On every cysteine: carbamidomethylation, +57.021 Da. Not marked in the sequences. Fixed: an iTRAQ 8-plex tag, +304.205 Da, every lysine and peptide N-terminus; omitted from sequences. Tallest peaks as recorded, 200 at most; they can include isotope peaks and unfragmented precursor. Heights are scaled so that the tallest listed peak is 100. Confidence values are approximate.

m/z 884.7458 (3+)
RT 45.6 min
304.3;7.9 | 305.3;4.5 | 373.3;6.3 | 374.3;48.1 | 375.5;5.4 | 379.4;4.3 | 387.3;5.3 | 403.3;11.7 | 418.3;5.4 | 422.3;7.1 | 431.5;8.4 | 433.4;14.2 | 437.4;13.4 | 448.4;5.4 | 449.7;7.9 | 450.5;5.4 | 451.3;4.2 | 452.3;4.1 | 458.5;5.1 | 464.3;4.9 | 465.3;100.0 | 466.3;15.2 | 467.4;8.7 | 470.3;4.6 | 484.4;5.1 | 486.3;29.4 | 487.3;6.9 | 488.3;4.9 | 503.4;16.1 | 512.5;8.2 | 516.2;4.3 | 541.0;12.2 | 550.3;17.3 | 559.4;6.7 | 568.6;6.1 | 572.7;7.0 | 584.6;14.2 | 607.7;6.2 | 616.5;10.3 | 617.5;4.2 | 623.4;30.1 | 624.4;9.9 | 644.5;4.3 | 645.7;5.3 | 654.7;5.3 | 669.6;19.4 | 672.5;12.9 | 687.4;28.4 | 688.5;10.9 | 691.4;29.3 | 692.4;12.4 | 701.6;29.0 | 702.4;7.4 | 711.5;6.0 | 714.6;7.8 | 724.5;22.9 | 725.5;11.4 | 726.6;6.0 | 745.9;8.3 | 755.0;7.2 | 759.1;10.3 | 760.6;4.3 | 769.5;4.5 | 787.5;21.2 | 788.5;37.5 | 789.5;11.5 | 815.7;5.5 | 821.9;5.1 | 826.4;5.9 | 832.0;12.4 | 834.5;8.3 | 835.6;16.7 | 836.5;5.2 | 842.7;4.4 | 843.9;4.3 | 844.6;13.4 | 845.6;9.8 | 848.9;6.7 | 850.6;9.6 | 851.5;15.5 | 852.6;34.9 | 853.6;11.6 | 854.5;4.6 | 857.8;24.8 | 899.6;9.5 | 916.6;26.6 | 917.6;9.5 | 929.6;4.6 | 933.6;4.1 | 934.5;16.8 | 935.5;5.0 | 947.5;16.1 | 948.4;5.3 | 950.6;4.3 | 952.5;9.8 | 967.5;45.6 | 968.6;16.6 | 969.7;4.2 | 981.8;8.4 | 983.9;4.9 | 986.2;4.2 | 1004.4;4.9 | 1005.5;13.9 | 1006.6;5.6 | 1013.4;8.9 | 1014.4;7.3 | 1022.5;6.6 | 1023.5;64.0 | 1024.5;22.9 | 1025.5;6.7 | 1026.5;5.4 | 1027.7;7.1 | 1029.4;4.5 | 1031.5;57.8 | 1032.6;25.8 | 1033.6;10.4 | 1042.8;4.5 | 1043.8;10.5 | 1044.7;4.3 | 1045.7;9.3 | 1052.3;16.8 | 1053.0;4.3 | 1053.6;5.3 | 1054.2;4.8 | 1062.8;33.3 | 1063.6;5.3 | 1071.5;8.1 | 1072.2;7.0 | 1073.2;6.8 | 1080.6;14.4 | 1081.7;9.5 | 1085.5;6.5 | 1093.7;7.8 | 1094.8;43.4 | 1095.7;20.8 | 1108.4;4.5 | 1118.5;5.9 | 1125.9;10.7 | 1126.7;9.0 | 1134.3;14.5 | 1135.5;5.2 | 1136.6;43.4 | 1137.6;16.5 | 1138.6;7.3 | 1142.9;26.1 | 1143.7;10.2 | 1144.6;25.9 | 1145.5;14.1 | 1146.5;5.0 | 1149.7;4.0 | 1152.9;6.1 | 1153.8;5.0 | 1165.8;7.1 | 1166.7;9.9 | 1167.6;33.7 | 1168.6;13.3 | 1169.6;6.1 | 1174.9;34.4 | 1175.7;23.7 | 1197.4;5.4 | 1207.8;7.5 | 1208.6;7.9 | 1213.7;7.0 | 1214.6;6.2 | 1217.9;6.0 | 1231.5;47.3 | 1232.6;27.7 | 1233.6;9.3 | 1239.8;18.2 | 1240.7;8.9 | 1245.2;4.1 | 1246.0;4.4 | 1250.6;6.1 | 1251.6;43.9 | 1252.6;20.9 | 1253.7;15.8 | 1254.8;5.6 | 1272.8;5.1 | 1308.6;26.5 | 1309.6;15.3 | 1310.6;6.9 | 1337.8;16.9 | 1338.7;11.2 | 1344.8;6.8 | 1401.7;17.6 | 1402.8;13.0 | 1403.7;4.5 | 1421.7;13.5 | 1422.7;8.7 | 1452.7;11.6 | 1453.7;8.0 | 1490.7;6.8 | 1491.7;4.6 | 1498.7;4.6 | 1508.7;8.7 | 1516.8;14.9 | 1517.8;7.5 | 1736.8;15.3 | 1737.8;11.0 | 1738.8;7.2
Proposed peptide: CPECTAIDGLSLDQTHM(ox)VER
Reliability: 99%
Also possible: none
Mass error: -5.3 ppm; Matched intensity: 45%; Bonds covered: 17 of 19; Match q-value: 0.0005; From protein: Exostosin glycosyltransferase 2 (Ext2, A0A0G2KAH7); Neutral mass: 2651.216 Da; Order not fixed by the main ion series: P2-E3, C4-T5
Fragment matches: 304.3 = y2, 403.3 = y3, 437.4 = a1, 465.3 = b1, 466.3 = b1 isotope, 550.3 = y4, 616.5 = y10 2+, 687.4 = y5, 688.5 = y5 isotope, 691.4 = b3, 692.4 = b3 isotope, 701.6 = y12 2+, 745.9 = b11-H2O 2+, 759.1 = y13 2+, 788.5 = y6, 789.5 = y6 isotope, 916.6 = y7, 917.6 = y7 isotope, 934.5 = b5-H2O, 935.5 = b5-H2O isotope, 952.5 = b5, 981.8 = y17 2+, 1005.5 = b6-H2O, 1006.6 = b6-H2O isotope, 1023.5 = b6, 1024.5 = b6 isotope, 1031.5 = y8, 1032.6 = y8 isotope, 1052.3 = b16 2+, 1094.8 = y19 2+, 1136.6 = b7, 1137.6 = b7 isotope, 1144.6 = y9, 1145.5 = y9 isotope, 1174.9 = b18 2+, 1231.5 = y10, 1232.6 = y10 isotope, 1239.8 = b19 2+, 1251.6 = b8, 1252.6 = b8 isotope, 1308.6 = b9, 1309.6 = b9 isotope, 1344.8 = y11, 1401.7 = y12, 1402.8 = y12 isotope, 1421.7 = b10, 1422.7 = b10 isotope, 1508.7 = b11, 1516.8 = y13, 1517.8 = y13 isotope, 1736.8 = b13, 1737.8 = b13 isotope

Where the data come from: The sample was taken from Rattus rattus. Enzyme used for proteolysis: trypsin. Instrument = LTQ Orbitrap Velos; fragmentation = CID. Fragment masses are of low resolution, good to about 0.5 m/z.